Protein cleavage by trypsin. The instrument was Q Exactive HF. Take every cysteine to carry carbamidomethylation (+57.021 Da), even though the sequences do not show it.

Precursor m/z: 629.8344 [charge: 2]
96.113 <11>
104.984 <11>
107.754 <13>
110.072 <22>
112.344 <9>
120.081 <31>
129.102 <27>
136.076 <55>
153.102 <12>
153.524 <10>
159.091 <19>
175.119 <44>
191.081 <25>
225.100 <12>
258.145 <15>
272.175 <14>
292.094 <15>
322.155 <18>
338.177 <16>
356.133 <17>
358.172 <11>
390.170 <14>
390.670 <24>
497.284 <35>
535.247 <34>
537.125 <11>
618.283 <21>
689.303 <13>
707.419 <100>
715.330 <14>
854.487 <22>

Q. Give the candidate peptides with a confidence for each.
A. LSGM[Oxidation]FPLPGAPR (99%)

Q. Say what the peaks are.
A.
m/z 175.119: y1
m/z 272.175: y2
m/z 497.284: y5
m/z 707.419: y7
m/z 854.487: y8
m/z 258.145: b3
m/z 292.094: internal SGM[Oxidation]
m/z 120.081: F immonium

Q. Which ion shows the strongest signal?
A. m/z 707.419 is labelled y7, which refers to the last 7 residues (PLPGAPR), charge 1+.

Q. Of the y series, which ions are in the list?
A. y1, y2, y5, y7 and y8.